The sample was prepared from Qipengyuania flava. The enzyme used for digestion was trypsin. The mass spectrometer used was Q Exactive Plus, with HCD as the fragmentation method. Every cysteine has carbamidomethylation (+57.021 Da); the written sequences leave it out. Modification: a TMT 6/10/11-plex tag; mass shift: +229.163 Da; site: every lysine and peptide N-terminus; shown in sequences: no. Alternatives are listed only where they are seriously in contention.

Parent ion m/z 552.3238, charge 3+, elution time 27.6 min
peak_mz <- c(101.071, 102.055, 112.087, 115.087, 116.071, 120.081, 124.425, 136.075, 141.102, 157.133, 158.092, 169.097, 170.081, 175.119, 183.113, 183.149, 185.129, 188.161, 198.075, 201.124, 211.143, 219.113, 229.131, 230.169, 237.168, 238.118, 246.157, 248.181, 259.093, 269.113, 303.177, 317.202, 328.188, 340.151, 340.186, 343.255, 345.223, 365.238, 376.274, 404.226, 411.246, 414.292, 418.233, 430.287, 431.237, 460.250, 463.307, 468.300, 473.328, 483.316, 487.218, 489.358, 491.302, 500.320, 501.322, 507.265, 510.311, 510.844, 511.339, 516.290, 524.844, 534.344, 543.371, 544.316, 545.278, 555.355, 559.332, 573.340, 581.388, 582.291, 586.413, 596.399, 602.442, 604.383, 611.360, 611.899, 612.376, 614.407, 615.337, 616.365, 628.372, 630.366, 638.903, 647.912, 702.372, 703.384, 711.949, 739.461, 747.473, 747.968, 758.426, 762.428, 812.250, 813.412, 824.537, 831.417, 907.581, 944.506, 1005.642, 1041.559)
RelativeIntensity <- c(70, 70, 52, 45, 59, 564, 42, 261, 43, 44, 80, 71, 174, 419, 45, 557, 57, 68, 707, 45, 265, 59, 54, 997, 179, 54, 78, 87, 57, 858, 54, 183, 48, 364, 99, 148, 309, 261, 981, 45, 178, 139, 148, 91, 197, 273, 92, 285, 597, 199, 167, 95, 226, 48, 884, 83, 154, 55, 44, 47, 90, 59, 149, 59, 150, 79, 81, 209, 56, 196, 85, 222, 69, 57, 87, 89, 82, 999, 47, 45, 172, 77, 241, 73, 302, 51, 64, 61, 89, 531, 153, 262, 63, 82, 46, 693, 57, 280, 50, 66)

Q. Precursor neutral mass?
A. 1653.950 Da, which is the difference m/z − 1.00728 multiplied by 3.

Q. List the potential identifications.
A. IASIPIEEIDVAR
Reliability: firm
Other candidates: none

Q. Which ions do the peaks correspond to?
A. 102.055 Imm-E | 112.087 Imm-R-NH3 | 158.092 y1-NH3 | 175.119 y1 | 229.131 y2-NH3 | 230.169 intact tag | 246.157 y2 | 328.188 int IDV | 340.186 int PIE | 343.255 b1 | 345.223 y3 | 414.292 b2 | 460.250 y4 | 473.328 a3 | 483.316 b3-H2O | 501.322 b3 | 573.340 y5 | 586.413 a4 | 596.399 b4-H2O | 614.407 b4 | 702.372 y6 | 813.412 y7-H2O | 824.537 b6 | 831.417 y7 | 944.506 y8 | 1041.559 y9